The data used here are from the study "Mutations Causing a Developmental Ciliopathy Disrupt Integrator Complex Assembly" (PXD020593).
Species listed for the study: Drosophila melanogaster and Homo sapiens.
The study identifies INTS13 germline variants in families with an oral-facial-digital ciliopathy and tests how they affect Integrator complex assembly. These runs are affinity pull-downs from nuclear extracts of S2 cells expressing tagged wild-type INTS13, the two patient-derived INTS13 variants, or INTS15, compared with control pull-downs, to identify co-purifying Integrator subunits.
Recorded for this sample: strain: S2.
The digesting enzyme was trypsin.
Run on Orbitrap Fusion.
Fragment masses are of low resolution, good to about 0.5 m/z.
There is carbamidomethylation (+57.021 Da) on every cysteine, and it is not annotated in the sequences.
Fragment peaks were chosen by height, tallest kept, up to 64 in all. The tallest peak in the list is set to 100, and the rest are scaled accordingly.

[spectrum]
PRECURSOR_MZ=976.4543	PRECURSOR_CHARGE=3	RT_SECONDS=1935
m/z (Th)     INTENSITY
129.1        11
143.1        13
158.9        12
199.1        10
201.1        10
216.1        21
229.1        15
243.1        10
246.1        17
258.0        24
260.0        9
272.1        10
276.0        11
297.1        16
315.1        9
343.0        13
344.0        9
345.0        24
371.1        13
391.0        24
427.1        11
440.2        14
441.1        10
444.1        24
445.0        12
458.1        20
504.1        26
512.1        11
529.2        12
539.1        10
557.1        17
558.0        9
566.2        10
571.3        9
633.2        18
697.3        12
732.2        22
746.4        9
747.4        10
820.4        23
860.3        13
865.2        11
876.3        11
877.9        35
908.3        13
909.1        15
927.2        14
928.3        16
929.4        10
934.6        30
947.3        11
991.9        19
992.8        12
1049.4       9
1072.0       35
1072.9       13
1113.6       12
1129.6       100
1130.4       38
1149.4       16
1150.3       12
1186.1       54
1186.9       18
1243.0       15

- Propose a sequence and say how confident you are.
  * VSQELIDCDIDFVEDTTSKVEEEAR - 99%

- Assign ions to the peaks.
  y2 at 246.1, y4 at 504.1, y5 at 633.2, y6 at 732.2, y7 at 860.3, y8 at 947.3, y10 at 1149.4, y12^2 at 697.3, y14^2 at 820.4, y15^2 at 877.9, y16^2 at 934.6, y17^2 at 991.9, y18^2 at 1072.0, y19^2 at 1129.6, y20^2 at 1186.1, y21^2 at 1243.0, b3 at 315.1, b4 at 444.1, b5 at 557.1, y2-NH3 at 229.1, b3-H2O at 297.1, b5-H2O at 539.1, b8-NH3 at 928.3, a2 at 158.9, a5 at 529.2, y10 iso1 at 1150.3

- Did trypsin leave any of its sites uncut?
  1, C-terminal to K19.

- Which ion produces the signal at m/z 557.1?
  The peak at m/z 557.1 is the ion b5, which here means the first 5 residues (VSQEL), charge 1+.

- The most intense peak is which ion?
  Identity of m/z 1129.6: y19^2 - the last 19 residues (DCDIDFVEDTTSKVEEEAR), charge 2+.

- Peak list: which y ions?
  y2, y4, y5, y6, y7, y8, y10, y12, y14, y15, y16, y17, y18, y19, y20 and y21.